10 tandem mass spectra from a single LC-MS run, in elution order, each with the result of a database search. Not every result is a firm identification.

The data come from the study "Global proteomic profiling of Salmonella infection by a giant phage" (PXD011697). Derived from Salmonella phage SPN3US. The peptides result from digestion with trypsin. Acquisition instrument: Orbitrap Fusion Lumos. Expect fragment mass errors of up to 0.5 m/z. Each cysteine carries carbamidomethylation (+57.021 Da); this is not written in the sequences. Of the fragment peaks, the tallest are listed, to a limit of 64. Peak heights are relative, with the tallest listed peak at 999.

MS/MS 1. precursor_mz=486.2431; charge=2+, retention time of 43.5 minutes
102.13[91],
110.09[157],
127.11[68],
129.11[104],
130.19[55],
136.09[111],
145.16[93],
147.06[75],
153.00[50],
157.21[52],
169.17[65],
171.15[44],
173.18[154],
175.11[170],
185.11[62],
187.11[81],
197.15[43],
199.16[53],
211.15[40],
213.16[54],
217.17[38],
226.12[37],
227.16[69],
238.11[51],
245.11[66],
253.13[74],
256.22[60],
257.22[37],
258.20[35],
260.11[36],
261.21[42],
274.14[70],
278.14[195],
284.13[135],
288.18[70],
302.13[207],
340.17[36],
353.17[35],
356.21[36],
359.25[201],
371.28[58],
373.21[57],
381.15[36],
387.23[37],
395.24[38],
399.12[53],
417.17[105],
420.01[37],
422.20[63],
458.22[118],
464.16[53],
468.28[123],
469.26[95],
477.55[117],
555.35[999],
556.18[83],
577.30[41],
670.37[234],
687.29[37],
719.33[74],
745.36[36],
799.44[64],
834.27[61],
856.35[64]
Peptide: N(+0.98)GEDPVAIR (99%)
Observed mass: 970.472 Da
Assigned peaks: 145.16 is a2, 173.18 is b2, 175.11 is y1, 274.14 is a3, 278.14 is y5²⁺, 284.13 is b3-H2O, 288.18 is y2, 302.13 is b3, 359.25 is y3, 399.12 is b4-H2O, 417.17 is b4, 458.22 is y4, 477.55 is p-H2O²⁺, 555.35 is y5, 556.18 is y5+i, 670.37 is y6, 799.44 is y7, 856.35 is y8

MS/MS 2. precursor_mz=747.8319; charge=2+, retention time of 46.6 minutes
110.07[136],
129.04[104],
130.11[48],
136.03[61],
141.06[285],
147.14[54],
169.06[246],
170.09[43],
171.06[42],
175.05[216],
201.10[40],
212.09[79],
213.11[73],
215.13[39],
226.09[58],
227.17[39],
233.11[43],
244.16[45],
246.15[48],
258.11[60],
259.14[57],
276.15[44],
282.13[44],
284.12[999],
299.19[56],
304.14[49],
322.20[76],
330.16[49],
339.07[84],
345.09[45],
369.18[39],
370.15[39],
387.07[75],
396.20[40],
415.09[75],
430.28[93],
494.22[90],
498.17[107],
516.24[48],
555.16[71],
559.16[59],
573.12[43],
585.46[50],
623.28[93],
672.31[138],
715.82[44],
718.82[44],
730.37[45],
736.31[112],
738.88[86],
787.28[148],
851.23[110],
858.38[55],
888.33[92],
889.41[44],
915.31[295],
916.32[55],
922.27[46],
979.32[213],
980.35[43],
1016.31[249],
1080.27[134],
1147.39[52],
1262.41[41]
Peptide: (+26.02)-AADMTGADIEAM(+15.99)TR (85%)
Observed mass: 1493.649 Da
Assigned peaks: 141.06 is a2, 169.06 is b2, 175.05 is y1, 258.11 is y2-H2O, 276.15 is y2, 284.12 is b3, 387.07 is a4, 415.09 is b4, 494.22 is y4, 498.17 is b5-H2O, 516.24 is b5, 555.16 is b6-H2O, 573.12 is b6, 623.28 is y5, 736.31 is y6, 738.88 is p-H2O²⁺, 851.23 is y7, 979.32 is y9, 980.35 is y9+i, 1080.27 is y10

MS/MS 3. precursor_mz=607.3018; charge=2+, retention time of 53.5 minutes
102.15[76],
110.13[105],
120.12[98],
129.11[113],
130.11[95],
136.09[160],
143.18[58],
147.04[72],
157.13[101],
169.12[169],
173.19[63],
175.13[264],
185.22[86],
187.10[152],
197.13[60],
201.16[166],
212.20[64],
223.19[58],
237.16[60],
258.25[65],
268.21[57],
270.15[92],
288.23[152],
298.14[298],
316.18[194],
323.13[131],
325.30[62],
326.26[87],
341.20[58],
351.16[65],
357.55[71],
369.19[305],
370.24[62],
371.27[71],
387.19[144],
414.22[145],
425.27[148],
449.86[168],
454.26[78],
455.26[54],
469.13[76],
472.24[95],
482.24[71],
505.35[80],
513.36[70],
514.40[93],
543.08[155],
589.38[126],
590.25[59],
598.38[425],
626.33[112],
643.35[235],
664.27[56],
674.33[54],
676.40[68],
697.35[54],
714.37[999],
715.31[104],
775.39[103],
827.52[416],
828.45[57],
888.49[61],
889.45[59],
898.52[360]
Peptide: EGEAIAW(+31.99)HLR (90%)
Observed mass: 1212.589 Da
Assigned peaks: 102.15 is a1, 110.13 is imm(H), 157.13 is y1-H2O, 169.12 is b2-H2O, 175.13 is y1, 187.10 is b2, 270.15 is y2-H2O, 288.23 is y2, 298.14 is b3-H2O, 316.18 is b3, 369.19 is b4-H2O, 370.24 is b4-H2O+i, 387.19 is b4, 414.22 is y6²⁺, 425.27 is y3, 449.86 is y7²⁺, 472.24 is a5, 482.24 is b5-H2O, 514.40 is y8²⁺, 543.08 is y9²⁺, 598.38 is p-H2O²⁺, 626.33 is y4-NH3, 643.35 is y4, 697.35 is y5-NH3, 714.37 is y5, 715.31 is y5+i, 827.52 is y6, 828.45 is y6+i, 898.52 is y7

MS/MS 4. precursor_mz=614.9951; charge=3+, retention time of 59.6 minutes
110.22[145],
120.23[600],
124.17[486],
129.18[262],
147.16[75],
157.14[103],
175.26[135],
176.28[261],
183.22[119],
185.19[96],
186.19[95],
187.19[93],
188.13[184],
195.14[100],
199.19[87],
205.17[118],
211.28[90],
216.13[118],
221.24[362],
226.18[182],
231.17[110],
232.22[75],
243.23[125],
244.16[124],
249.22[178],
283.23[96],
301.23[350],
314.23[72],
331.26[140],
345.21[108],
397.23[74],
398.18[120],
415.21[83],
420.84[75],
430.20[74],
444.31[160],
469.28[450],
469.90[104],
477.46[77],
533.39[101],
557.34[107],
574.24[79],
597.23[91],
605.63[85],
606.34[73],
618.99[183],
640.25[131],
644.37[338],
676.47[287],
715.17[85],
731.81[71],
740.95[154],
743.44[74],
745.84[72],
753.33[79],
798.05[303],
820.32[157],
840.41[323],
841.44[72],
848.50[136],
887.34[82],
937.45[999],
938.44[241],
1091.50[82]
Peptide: FTNEN(+0.98)GNKPPVSLIVGR (85%); FTNENGN(+0.98)KPPVSLIVGR (15%)
Taxon: Salmonella phage
Observed mass: 1841.963 Da
Assigned peaks (top candidate): 120.23 is imm(F), 157.14 is y1-H2O, 175.26 is y1, 221.24 is a2, 231.17 is b2-H2O, 249.22 is b2, 314.23 is y3-NH3, 331.26 is y3, 345.21 is b3-H2O, 420.84 is y8²⁺, 444.31 is y4, 469.28 is y9²⁺, 533.39 is y10²⁺, 557.34 is y5, 618.99 is y12²⁺, 644.37 is y6, 676.47 is y13²⁺, 740.95 is y14²⁺, 743.44 is y7, 798.05 is y15²⁺, 840.41 is y8, 841.44 is y8+i, 848.50 is y16²⁺, 937.45 is y9, 938.44 is y9+i

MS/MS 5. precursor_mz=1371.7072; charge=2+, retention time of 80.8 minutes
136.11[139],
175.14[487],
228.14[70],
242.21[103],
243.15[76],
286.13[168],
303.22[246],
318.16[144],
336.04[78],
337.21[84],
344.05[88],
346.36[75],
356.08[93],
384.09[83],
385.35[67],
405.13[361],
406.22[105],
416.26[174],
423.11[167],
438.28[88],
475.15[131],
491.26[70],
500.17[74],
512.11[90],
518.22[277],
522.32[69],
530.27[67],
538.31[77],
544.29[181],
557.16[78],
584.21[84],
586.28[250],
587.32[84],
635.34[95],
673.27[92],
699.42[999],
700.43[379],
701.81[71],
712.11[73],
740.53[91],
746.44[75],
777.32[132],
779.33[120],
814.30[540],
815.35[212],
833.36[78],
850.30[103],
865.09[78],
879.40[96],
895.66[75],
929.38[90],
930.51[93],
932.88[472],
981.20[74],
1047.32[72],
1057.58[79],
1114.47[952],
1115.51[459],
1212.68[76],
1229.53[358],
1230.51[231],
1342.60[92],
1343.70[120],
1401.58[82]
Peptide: ATYSINNDGITLHLN(+0.98)GKDDLGLIQR (95%)
Observed mass: 2741.400 Da
Assigned peaks: 136.11 is imm(Y), 175.14 is y1, 286.13 is y2-NH3, 303.22 is y2, 318.16 is b3-H2O, 336.04 is b3, 405.13 is b4-H2O, 406.22 is b4-H2O+i, 416.26 is y3, 423.11 is b4, 512.11 is y4-NH3, 518.22 is b5-H2O, 586.28 is y5, 587.32 is y5+i, 699.42 is y6, 700.43 is y6+i, 740.53 is y13²⁺, 746.44 is b7-H2O, 814.30 is y7, 815.35 is y7+i, 879.40 is b8, 929.38 is y8, 932.88 is y17²⁺, 981.20 is y18-H2O²⁺, 1047.32 is y19²⁺, 1057.58 is y9, 1114.47 is y10, 1115.51 is y10+i, 1212.68 is y11-NH3, 1229.53 is y11, 1230.51 is y11+i, 1342.60 is y12

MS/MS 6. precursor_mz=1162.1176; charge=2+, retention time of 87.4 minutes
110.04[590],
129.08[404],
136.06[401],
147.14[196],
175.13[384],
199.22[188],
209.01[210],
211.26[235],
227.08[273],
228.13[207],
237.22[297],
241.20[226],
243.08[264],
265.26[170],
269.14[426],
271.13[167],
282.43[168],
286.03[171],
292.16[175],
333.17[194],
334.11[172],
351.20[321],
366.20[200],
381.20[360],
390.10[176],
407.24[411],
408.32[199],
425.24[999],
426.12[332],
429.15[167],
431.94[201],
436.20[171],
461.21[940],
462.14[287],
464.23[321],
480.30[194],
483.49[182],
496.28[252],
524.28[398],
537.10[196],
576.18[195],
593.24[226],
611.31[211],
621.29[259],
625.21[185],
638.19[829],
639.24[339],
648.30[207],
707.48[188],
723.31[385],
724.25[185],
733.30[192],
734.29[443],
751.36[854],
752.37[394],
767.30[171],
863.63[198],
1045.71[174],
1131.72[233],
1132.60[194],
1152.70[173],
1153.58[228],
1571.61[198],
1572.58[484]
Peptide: WTHVNIPLVVSTITGQDGQTR picked at isotope +1 (90%)
Observed mass: 2322.221 Da (M+1 peak)
Assigned peaks: 110.04 is imm(H), 175.13 is y1, 271.13 is b2-NH3, 407.24 is b3-H2O, 425.24 is b3, 426.12 is b3+i, 461.21 is y4, 462.14 is y4+i, 496.28 is a4, 524.28 is b4, 576.18 is y5, 621.29 is b5-NH3, 638.19 is b5, 639.24 is b5+i, 733.30 is b6-H2O, 734.29 is b6-NH3, 751.36 is b6, 752.37 is b6+i, 1152.70 is p-H2O²⁺, 1153.58 is p-NH3²⁺

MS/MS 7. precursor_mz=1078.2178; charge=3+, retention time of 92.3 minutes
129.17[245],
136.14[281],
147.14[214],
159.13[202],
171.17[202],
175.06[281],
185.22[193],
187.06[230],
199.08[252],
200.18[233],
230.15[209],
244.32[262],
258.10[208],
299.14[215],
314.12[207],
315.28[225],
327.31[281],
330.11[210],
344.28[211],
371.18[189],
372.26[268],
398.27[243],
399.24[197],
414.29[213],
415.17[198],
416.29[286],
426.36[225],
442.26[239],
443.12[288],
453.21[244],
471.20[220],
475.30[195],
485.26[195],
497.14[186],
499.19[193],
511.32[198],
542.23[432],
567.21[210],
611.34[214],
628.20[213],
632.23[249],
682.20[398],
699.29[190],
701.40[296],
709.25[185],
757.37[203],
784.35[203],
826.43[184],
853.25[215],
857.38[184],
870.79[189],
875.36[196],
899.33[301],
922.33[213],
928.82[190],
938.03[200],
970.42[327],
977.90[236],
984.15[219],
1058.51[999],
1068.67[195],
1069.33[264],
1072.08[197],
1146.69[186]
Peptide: QAVSEIGALASGISGSGPTLFALCDKPETAQR picked at isotope +1 (40%)
Observed mass: 3231.632 Da (M+1 peak)
Assigned peaks: 175.06 is y1, 299.14 is b3, 475.30 is y4, 611.34 is b6-NH3, 628.20 is b6, 701.40 is y6, 826.43 is y24³⁺, 899.33 is b20²⁺, 1072.08 is p-H2O³⁺, 1146.69 is y22²⁺

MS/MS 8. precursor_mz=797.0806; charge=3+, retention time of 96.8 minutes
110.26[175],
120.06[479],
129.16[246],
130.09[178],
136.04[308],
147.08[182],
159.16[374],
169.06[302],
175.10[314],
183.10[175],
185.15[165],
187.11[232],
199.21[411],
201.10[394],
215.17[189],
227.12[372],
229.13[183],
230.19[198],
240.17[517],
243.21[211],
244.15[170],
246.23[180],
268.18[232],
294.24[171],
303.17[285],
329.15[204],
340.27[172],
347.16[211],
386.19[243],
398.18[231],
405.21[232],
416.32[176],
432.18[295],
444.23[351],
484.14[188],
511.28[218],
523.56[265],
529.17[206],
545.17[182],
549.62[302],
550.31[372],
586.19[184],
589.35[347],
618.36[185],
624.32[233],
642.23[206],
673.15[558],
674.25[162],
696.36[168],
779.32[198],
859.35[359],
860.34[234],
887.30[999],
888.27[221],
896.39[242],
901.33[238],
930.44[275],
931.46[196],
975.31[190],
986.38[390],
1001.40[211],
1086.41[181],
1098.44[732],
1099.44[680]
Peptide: MNTISILSTTDLPAAWQIEQR picked at isotope +1 (99%)
Observed mass: 2388.220 Da (M+1 peak)
Assigned peaks: 159.16 is imm(W), 175.10 is y1, 303.17 is y2, 347.16 is b3, 432.18 is y3, 529.17 is b5-H2O, 545.17 is y4, 589.35 is b11²⁺, 642.23 is b6-H2O, 673.15 is y5, 674.25 is y5+i, 859.35 is y6, 930.44 is y7, 931.46 is y7+i, 1001.40 is y8, 1098.44 is y9

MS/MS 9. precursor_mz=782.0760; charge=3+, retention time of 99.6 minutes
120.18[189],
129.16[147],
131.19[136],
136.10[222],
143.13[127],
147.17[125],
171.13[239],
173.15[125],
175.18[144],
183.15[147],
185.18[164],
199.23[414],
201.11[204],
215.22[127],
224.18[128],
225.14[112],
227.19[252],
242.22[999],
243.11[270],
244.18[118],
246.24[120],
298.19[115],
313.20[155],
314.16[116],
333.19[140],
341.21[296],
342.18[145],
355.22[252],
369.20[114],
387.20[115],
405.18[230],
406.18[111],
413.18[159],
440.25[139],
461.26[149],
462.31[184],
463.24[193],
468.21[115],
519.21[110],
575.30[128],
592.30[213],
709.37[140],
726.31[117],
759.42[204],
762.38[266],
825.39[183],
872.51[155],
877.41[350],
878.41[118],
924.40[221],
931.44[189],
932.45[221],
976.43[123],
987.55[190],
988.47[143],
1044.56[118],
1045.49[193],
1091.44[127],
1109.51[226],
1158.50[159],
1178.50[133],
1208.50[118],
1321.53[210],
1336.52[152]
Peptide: VAAVVNN(+0.98)GVVLESDVDGLMQSVK (75%); VAAVVN(+0.98)NGVVLESDVDGLMQSVK (20%)
Observed mass: 2343.206 Da
Assigned peaks (top candidate): 143.13 is a2, 147.17 is y1, 171.13 is b2, 224.18 is b3-H2O, 242.22 is b3, 246.24 is y2, 313.20 is a4, 333.19 is y3, 341.21 is b4, 440.25 is b5, 461.26 is y4, 519.21 is b11²⁺, 592.30 is y5, 709.37 is b8-NH3, 726.31 is b8, 762.38 is y7, 825.39 is b9, 877.41 is y8, 878.41 is y8+i, 924.40 is b10, 976.43 is y9, 1091.44 is y10, 1178.50 is y11

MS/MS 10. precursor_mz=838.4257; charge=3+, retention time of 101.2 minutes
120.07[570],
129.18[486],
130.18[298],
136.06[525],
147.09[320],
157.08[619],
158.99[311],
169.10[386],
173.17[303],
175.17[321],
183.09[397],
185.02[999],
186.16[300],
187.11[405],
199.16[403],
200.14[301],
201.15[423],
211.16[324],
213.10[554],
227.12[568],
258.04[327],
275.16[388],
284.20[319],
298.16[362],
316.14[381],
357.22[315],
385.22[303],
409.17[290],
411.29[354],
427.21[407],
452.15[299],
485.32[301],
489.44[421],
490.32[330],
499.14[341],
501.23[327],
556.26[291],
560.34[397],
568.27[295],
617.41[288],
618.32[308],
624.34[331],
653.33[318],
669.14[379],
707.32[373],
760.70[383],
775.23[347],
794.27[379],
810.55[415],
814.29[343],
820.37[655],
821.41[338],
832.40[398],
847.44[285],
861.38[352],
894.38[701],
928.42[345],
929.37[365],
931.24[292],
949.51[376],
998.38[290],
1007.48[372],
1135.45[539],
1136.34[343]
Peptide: LAEGEEYTVGQ(+0.98)SISVELFADVKK (35%)
Observed mass: 2512.255 Da
Assigned peaks: 120.07 is imm(F), 136.06 is imm(Y), 147.09 is y1, 157.08 is a2, 185.02 is b2, 275.16 is y2, 560.34 is y5, 568.27 is y10²⁺, 707.32 is y6, 820.37 is y7, 821.41 is y7+i, 832.40 is p-H2O³⁺, 847.44 is b16²⁺, 861.38 is y16²⁺, 949.51 is y8, 998.38 is y18-H2O²⁺, 1007.48 is y18²⁺, 1135.45 is y10, 1136.34 is y10+i